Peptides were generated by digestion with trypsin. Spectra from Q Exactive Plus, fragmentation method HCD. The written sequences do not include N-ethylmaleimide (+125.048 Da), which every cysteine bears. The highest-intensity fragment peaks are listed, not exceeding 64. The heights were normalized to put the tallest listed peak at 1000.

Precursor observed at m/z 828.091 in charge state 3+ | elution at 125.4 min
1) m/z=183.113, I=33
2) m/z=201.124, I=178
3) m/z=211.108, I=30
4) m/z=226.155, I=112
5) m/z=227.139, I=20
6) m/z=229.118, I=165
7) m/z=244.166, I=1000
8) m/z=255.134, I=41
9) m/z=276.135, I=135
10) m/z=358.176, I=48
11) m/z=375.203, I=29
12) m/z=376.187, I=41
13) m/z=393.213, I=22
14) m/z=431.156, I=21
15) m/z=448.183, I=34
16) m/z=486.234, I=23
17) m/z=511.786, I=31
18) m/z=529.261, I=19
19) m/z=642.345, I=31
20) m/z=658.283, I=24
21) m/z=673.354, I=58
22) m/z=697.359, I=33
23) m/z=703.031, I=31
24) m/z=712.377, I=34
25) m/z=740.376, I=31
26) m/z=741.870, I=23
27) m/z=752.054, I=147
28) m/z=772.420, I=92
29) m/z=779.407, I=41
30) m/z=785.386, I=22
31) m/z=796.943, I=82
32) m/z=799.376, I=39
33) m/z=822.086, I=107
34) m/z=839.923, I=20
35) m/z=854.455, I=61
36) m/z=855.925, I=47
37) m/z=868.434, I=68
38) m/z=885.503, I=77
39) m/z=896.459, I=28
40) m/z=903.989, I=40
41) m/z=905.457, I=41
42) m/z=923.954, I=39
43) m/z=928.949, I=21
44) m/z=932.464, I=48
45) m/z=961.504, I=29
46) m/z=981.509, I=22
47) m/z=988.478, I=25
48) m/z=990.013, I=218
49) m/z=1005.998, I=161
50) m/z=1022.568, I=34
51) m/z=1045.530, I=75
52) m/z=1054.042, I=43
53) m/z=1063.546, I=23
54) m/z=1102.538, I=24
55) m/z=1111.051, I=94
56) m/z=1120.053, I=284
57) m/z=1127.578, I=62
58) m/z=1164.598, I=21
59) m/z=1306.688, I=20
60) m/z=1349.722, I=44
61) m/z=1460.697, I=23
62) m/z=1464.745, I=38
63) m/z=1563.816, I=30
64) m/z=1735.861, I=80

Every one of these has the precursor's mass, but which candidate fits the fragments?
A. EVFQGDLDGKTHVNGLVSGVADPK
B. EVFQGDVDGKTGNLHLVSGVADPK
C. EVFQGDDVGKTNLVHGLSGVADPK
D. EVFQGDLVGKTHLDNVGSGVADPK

B, EVFQGDVDGKTGNLHLVSGVADPK. Looking at matched b and y ions, we get 15 for A, 19 for B, 13 for C and 11 for D.

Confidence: 99%
What each peak is: 201.124 [a2]; 211.108 [b2-H2O]; 226.155 [y2-H2O]; 227.139 [y2-NH3]; 229.118 [b2]; 244.166 [y2]; 276.135 [int(FQ)]; 358.176 [b3-H2O]; 375.203 [int(VFQ)]; 376.187 [b3]; 448.183 [int(FQGD)]; 486.234 [b4-H2O]; 511.786 [y10++]; 658.283 [b6-H2O]; 673.354 [y7]; 703.031 [y21+++]; 752.054 [y22+++]; 772.420 [y8]; 796.943 [y16++]; 822.086 [prec-H2O+++]; 854.455 [y17++]; 855.925 [b16++]; 885.503 [y9]; 896.459 [b17-H2O++]; 903.989 [y18++]; 905.457 [b17++]; 961.504 [y19++]; 981.509 [y20-NH3++]; 990.013 [y20++]; 1022.568 [y10]; 1045.530 [y21-NH3++]; 1054.042 [y21++]; 1111.051 [b22-H2O++]; 1120.053 [b22++]; 1127.578 [y22++]; 1460.697 [b14]